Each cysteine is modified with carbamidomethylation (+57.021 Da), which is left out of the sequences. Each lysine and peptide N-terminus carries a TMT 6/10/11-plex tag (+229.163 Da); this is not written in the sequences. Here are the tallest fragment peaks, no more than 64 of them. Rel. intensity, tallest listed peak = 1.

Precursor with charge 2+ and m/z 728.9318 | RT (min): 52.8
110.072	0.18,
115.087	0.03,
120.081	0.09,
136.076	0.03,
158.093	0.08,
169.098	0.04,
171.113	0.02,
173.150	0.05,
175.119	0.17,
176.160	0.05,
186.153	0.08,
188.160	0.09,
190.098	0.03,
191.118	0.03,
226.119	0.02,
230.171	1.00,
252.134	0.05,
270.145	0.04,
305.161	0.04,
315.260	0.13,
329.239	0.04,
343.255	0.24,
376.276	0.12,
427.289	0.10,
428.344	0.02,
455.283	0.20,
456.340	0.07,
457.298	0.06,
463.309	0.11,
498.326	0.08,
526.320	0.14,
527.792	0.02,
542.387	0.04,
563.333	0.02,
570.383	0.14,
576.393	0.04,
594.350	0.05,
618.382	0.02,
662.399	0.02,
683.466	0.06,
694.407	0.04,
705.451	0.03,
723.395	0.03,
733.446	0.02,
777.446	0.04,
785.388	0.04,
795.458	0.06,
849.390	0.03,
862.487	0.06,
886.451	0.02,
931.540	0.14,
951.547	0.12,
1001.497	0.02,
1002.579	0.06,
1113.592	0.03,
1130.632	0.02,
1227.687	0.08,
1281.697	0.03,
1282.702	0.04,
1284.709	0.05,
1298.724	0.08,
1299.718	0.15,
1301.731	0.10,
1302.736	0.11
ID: PQAPATVGLAFR
Estimated confidence: 99%
Also possible: n/a
Mods: only the fixed ones
Theoretical neutral mass: 1455.8401 Da
Precursor mass error: +6.1 ppm
Protein match: Elongin-B (Elob, P62869)
Taxon: Mus musculus
Order not shown by the fragments: P4-A5, L9-F11
Assigned peaks: 120.081 = imm F; 158.093 = y1-NH3; 175.119 = y1; 230.171 = intact tag; 252.134 = internal PAT-H2O; 270.145 = internal PAT; 305.161 = y2-NH3; 427.289 = a2; 455.283 = b2; 498.326 = a3; 526.320 = b3; 563.333 = y5; 662.399 = y6; 694.407 = b5; 777.446 = b6-H2O; 795.458 = b6; 931.540 = y9; 951.547 = b8; 1002.579 = y10; 1130.632 = y11

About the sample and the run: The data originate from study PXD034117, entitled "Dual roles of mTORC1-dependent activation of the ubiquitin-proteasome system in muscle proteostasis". The sample originates from Mus musculus. Sample details: material: skeletal muscle. The enzyme used for digestion was trypsin. Analysis was carried out on Q Exactive HF.